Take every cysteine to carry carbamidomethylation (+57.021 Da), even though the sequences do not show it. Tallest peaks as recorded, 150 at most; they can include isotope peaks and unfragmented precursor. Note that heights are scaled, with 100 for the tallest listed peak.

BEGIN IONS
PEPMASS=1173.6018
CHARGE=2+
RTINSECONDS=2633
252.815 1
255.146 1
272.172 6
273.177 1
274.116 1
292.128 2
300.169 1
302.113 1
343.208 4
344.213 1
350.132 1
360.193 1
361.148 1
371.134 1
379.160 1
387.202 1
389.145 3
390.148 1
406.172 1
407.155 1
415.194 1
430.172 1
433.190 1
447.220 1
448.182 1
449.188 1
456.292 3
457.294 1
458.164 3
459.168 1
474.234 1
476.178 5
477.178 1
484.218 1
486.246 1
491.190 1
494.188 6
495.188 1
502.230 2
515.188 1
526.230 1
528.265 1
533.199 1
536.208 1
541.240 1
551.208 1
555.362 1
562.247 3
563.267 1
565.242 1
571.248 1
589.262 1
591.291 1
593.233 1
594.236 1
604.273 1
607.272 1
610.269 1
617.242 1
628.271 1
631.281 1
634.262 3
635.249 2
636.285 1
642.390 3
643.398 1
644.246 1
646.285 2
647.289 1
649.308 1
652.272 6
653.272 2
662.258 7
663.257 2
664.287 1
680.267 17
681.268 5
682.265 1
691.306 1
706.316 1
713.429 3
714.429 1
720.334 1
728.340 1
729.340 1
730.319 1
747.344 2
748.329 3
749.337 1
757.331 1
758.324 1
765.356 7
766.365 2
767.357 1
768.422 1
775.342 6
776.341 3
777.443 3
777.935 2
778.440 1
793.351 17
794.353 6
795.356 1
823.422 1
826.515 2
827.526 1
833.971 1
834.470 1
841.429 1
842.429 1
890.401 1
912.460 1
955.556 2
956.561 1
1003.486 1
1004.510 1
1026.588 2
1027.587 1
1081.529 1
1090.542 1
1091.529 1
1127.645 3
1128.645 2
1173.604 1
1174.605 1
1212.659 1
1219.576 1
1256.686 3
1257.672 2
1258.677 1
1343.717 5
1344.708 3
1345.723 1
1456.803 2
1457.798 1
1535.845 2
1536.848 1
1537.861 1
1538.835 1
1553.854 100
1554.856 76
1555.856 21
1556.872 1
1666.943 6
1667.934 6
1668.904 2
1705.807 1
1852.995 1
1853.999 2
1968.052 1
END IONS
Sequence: SGFSDWIPLSETAELASVLAPR
ID confidence: good
Formula: C106H164N26O34
Monoisotopic mass: 2345.1903 Da
Matched intensity: 84%
Bond coverage: 18 of 21
Measured neutral mass: 2345.189 Da
Order taken from the database: S1-F3, P21-R22
Fragment annotation:
y15 1553.854
y15 13C 1554.856
y15 13C2 1555.856
b7 793.351
b6 680.267
b6-H2O 662.258
a7 765.356
y16 1666.943
b5 494.188
b7-H2O 775.342
b7 13C 794.353
y2 272.172
a6 652.272
y16 13C 1667.934
b5-H2O 476.178
y13 1343.717
b6 13C 681.268
y3 343.208
y11 1127.645
y6 642.390
y12 1256.686
y7 713.429
int(SDW) 389.145
y4 456.292
b7-H2O 13C 776.341
a7 13C 766.365
b6-H2O 13C 663.257
y10 1026.588
y15-H2O 1535.845
y11 13C 1128.645
b3 292.128
y14 1456.803
y9 955.556
a6 13C 653.272
int(SDWI) 502.230
y8 826.515
b5 13C 495.188
y15-H2O 13C 1536.848
y14 13C 1457.798
y16(2+) 13C 834.470
y5 555.362
int(DW) 302.113
y16(2+) 833.971
b5-H2O 13C 477.178
y15 13C3 1556.872
int(GFSD) 407.155
y10 13C 1027.587
b4 379.160
y9 13C 956.561
int(SDW-H2O) 371.134
y7 13C 714.429
b8 890.401
int(WI) 300.169
prec(2+) 1173.604
y6 13C 643.398
b4-H2O 361.148
b3-H2O 274.116
int(PLSET) 528.265
int(FSD) 350.132
y2 13C 273.177
b7 13C2 795.356
int(DWI) 415.194
b9 1003.486
y3 13C 344.213
y15-H2O 13C2 1537.861
y8 13C 827.526
y18 1968.052
int(SDW) 13C 390.148
y15-H2O(2+) 768.422
y2-NH3 255.146
y4 13C 457.294

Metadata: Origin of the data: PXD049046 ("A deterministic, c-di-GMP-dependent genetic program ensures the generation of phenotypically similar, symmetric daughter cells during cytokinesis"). Source organism: Myxococcus xanthus. The study asks how the diguanylate cyclase DmxA is recruited to the cell division site in Myxococcus xanthus and how its cytokinesis-timed c-di-GMP burst yields phenotypically similar daughter cells. Proximity labelling with miniTurbo-tagged baits (DmxA, FtsK) versus an sfGFP-miniTurbo control was used in cephalexin-treated cells to find divisome partners. The sample: material: cells; treatment: biotin 100 µM and cephalexin 35 µg/ml; time: 4 h; medium: 1% CTT liquid medium; extract: streptavidin enrichment of biotinylated proteins, on-bead tryptic digest. Enzymatic digestion was performed using trypsin. Note that the data were acquired on Orbitrap Exploris 480 with HCD fragmentation.